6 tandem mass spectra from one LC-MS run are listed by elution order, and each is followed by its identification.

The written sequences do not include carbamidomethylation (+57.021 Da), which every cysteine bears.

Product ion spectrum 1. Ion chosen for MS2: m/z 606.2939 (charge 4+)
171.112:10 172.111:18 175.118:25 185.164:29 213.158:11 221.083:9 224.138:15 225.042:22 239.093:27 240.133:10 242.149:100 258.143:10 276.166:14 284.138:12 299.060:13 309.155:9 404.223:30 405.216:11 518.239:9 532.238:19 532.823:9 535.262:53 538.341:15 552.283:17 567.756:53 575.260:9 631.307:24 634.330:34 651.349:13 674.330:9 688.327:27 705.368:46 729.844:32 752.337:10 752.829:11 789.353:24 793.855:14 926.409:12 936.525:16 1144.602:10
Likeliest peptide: KEFFVSQDCHPQTIAVMQTR
Match probability: 99%
Other contenders: none found
Peak labels:
y1 175.12
b2-H2O 240.13
b2 258.14
y2 276.17
y5-NH3(2+) 309.16
y3 404.22
b3 405.22
y4-NH3 518.24
y4 535.26
b4 552.28
y5 634.33
b5 651.35
y6 705.37
b12(2+) 752.34
b13-H2O(2+) 793.86
y10 1144.60

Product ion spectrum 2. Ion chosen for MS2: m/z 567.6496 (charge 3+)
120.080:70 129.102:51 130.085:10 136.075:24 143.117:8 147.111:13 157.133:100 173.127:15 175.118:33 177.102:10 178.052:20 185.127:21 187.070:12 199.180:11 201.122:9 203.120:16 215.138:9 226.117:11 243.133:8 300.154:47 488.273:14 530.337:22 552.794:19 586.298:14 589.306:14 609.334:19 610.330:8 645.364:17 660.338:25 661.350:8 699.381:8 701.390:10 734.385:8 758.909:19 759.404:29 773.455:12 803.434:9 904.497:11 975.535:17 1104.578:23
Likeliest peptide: AIDALIEAMKDGAVKR
Match probability: 99%
Other contenders: none found
Peak labels:
a2 157.13
y1 175.12
b2 185.13
int(DA) 187.07
int(IE-CO) 215.14
int(IE) 243.13
b3 300.15
y9(2+) 488.27
y5 530.34
y10(2+) 552.79
b11(2+) 586.30
y11(2+) 609.33
y6 645.36
y13(2+) 701.39
y14(2+) 758.91
y14(2+) M+1 759.40
y7 773.46
y8 904.50
y9 975.54
y10 1104.58

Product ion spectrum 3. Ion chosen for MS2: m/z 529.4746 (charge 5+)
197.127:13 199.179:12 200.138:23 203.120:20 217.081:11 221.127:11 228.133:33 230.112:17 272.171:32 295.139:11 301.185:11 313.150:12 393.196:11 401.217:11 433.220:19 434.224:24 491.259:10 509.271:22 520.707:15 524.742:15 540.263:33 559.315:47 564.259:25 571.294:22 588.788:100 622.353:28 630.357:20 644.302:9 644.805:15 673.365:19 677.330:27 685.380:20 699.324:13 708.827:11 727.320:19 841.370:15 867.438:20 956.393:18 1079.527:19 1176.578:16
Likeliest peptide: GPASPVIINLFTQEPPDGHESRPGK
Match probability: 90%
Other contenders: none found
Peak labels:
int(PV) 197.13
int(IN-CO) 200.14
int(ES) 217.08
int(IN) 228.13
int(TQ) 230.11
b4-H2O 295.14
y3 301.19
b4 313.15
y8(2+) 434.22
b6-H2O 491.26
b6 509.27
y10(2+) 540.26
y11(2+) 588.79
b7 622.35
y12-H2O(2+) 644.30
y12-NH3(2+) 644.81
y6 673.37
y13-NH3(2+) 708.83
y8 867.44
y10 1079.53
y11 1176.58

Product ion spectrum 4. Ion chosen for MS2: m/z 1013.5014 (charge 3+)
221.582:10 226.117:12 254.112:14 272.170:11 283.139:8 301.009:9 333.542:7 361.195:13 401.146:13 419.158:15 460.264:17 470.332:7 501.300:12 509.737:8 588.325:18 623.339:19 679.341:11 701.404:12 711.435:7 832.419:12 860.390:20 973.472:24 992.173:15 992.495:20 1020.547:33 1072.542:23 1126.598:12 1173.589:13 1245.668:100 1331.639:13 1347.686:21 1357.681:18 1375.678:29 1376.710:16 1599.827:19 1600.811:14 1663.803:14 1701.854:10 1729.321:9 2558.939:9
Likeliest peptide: MENTRVEIVTTTPSSM[Oxidation]PQGYVIQVWR
Match probability: 90%
Other contenders: none found
Peak labels:
int(PQ) 226.12
int(PQG) 283.14
y2 361.20
int(PSSM[Oxidation]) 419.16
y3 460.26
y4 588.33
y10(2+) 623.34
b12-H2O(2+) 679.34
y5 701.40
y14(2+) 832.42
b7 860.39
b8 973.47
prec-CH4SO(3+) 992.17
y8 1020.55
b9 1072.54
b10 1173.59
y10 1245.67
a12 1347.69
b12-H2O 1357.68
b12 1375.68
y14-CH4SO 1599.83
y14 1663.80

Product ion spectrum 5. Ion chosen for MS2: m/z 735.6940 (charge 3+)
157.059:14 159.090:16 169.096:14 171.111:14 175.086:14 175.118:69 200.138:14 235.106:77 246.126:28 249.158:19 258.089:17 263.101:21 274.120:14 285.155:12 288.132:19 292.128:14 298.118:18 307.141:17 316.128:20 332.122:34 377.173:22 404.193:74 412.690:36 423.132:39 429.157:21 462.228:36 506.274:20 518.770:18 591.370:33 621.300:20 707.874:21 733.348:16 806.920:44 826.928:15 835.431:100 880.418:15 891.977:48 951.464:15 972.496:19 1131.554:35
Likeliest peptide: DFCLGPTHEEVITDLFRR
Match probability: 90%
Other contenders: none found
Peak labels:
int(LG) 171.11
y1 175.12
a2 235.11
int(CL-CO) 246.13
b2 263.10
int(CL) 274.12
b3 423.13
y4 591.37
y11(2+) 707.87
y13(2+) 806.92
y14-NH3(2+) 826.93
y14(2+) 835.43
y15(2+) 891.98

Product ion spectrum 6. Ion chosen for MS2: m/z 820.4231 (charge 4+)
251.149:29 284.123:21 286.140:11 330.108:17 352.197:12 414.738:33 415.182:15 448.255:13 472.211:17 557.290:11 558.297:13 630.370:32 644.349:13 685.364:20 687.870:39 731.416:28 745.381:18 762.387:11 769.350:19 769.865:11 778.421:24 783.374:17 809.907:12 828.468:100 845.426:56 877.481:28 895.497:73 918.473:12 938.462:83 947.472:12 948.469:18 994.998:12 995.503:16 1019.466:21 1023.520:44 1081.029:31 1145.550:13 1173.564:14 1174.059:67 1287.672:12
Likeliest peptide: LHTLQANVPADLIGGHEEPLDETPTGLVWR
Match probability: 90%
Other contenders: none found
Peak labels:
b2 251.15
int(PAD) 284.12
b3 352.20
y7(2+) 414.74
y5 630.37
y6 731.42
b7 778.42
y7 828.47
b8 877.48

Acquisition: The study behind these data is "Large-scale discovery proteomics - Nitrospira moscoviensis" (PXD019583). The sample analysed here came from Nitrospira moscoviensis. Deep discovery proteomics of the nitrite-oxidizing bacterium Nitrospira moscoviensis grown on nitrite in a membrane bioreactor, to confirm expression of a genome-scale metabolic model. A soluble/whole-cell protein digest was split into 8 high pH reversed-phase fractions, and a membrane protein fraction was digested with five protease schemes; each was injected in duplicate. Sample details: run type: fraction series; strain: M-1; genome: NZ_CP011801.1; material: cells; medium: NOB mineral salts medium with nitrite; setting: membrane bioreactor, steady state; extract: soluble protein fraction, high pH reversed-phase fractionated; fraction: high pH fraction 6. The proteins were cleaved with trypsin. MS/MS acquired on Q Exactive.